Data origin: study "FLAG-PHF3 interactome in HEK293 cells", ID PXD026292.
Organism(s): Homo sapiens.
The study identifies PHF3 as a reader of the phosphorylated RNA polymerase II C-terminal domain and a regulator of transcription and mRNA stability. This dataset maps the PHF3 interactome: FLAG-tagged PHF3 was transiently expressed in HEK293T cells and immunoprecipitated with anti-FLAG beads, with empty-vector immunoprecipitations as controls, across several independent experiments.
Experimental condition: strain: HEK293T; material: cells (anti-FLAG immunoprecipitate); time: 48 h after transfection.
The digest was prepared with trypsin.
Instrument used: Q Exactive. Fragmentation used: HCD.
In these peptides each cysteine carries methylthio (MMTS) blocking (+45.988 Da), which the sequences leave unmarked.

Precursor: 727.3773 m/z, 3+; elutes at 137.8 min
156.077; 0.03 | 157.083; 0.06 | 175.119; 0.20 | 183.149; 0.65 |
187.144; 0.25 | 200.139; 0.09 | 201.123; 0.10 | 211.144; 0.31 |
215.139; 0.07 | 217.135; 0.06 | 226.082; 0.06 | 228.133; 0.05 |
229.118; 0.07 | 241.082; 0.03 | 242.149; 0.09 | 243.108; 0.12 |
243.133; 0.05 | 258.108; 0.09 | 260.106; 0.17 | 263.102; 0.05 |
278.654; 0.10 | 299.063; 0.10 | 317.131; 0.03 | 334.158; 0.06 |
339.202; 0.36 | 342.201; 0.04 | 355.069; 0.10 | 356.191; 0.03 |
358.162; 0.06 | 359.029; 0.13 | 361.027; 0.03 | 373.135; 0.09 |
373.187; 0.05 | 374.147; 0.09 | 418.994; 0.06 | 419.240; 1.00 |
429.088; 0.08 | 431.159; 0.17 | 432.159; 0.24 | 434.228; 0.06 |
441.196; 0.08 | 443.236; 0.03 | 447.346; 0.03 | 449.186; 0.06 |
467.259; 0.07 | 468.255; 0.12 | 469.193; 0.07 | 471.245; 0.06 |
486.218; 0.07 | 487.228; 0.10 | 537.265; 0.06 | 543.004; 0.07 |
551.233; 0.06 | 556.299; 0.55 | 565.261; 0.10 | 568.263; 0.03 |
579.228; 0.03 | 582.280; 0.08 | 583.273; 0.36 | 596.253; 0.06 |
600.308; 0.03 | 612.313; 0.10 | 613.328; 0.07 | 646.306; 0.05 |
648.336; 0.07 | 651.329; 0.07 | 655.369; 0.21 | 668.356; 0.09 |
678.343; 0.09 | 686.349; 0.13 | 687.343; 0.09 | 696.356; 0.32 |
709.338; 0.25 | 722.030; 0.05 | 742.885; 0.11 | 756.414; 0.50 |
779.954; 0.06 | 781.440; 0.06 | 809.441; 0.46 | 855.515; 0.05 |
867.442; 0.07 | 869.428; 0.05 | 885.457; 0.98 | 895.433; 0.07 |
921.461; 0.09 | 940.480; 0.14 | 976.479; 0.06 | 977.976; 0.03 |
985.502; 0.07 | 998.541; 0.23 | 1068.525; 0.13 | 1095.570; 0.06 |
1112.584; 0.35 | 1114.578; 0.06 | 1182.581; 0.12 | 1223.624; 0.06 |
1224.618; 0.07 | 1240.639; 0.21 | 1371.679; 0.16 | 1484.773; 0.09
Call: PLQEDILMQNIETVHPFR (99%)
Modified residues: none | Formula: C97H154N26O29S | Theoretical neutral mass: 2179.1096 Da | Matched intensity: 72% | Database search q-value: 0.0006 | Protein's organism: Homo sapiens | Order not shown by the fragments: P1-L2, E4-D5, P16-F17
Assignments:
  175.119 y1
  183.149 a2
  200.139 NI-CO internal
  201.123 TV internal
  211.144 b2
  215.139 IE-CO internal
  228.133 NI internal
  229.118 DI internal
  242.149 LQ internal
  243.108 QN internal
  243.133 IE internal
  258.108 QE internal
  260.106 MQ internal
  278.654 y4++
  339.202 b3
  342.201 DIL internal
  356.191 QNI internal
  358.162 EDI internal
  373.135 QED internal
  373.187 LMQ internal
  374.147 MQN internal
  419.240 y3
  434.228 y7-H2O++
  443.236 y7++
  471.245 EDIL internal
  486.218 LQED internal
  556.299 y4
  565.261 b5-H2O
  583.273 b5
  612.313 y10-NH3++
  655.369 y5
  678.343 b6-H2O
  686.349 y11++
  696.356 b6
  742.885 y12++
  756.414 y6
  781.440 a7
  809.441 b7
  867.442 y7-H2O
  885.457 y7
  921.461 y15++
  940.480 b8
  976.479 y16-H2O++
  985.502 y16++
  998.541 y8
  1095.570 y9-NH3
  1112.584 y9
  1182.581 b10
  1223.624 y10-NH3
  1224.618 y10-NH3 M+1
  1240.639 y10
  1371.679 y11
  1484.773 y12